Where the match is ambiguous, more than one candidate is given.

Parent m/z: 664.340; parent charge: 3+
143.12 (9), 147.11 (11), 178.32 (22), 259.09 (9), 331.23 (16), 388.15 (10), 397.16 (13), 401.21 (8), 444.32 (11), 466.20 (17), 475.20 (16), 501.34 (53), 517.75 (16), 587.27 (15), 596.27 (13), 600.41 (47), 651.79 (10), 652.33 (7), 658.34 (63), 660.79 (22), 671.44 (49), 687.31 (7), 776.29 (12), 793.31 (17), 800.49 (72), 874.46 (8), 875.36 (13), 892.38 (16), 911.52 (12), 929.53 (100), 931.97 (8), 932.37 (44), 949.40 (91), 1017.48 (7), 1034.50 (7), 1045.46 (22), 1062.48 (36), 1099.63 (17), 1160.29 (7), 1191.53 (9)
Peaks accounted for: 147.11 is y1, 259.09 is internal EE, 331.23 is y3, 388.15 is b6-18(2+), 397.16 is b6(2+), 444.32 is y4, 466.20 is b8-18(2+), 475.20 is b8(2+), 501.34 is y5, 587.27 is b10-18(2+), 596.27 is b10(2+), 600.41 is y6, 651.79 is b11-18(2+), 658.34 is precursor-18(3+), 660.79 is b11(2+), 671.44 is y7, 687.31 is b12-18(2+), 776.29 is b6-17, 793.31 is b6, 800.49 is y8, 874.46 is y16(2+), 875.36 is b7-17, 892.38 is b7, 911.52 is y9-18, 929.53 is y9, 931.97 is y17(2+), 932.37 is b8-17, 949.40 is b8, 1045.46 is b9-17, 1062.48 is b9, 1099.63 is y11, 1191.53 is b10
Suggested sequence: QDYRDDVGIEEAVGLALK
Assignment confidence: 99%
Modifications: none
Chemical formula: C86H139N23O31
Bond coverage: 13 of 17
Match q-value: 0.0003
Observed mass: 1989.998 Da
Residues whose order the peaks leave open: Y3-D6, A16-L17

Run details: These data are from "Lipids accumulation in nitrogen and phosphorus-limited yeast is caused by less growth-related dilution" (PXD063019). The study's record names Yarrowia lipolytica and Rhodotorula toruloides. Sample conditions: strain: IFO0880; material: cells; method: label-free data-dependent acquisition, Orbitrap Fusion Lumos. Protease: trypsin. Fragmentation was done with HCD.